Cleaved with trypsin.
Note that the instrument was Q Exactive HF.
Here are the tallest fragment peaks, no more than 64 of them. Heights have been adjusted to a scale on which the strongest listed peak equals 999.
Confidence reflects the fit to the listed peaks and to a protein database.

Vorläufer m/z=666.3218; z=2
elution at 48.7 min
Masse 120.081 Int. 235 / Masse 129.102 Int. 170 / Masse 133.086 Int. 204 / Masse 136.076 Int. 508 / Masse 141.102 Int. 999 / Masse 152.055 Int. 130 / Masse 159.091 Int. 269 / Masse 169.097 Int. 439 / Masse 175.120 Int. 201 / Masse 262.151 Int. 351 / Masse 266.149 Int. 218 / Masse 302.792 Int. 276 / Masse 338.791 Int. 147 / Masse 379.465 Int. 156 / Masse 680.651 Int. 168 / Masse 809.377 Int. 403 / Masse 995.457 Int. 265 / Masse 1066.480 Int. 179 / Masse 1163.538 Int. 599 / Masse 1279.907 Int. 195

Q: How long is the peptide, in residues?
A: 12 residues long.

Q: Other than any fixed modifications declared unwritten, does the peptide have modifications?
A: Yes, it carries deamidation on Q10.

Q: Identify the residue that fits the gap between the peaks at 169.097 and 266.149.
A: Observed difference: 97.052. Matching residue: proline (P). Residue mass: 97.053.

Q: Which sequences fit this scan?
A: APPAWSFSPQ[+0.9840]SR
Estimated confidence: very likely, 95%

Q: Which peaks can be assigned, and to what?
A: {"y1": 175.120, "y2": 262.151, "y7": 809.377, "y8": 995.457, "y10": 1163.538, "b2": 169.097, "b3": 266.149, "a2": 141.102, "imm. F": 120.081, "imm. W": 159.091}

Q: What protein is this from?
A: Peptidase S53 domain-containing protein (PROFUN_15294, A0A2P6MMB1, Planoprotostelium fungivorum), residues 556 to 567.

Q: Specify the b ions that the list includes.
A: b2 and b3.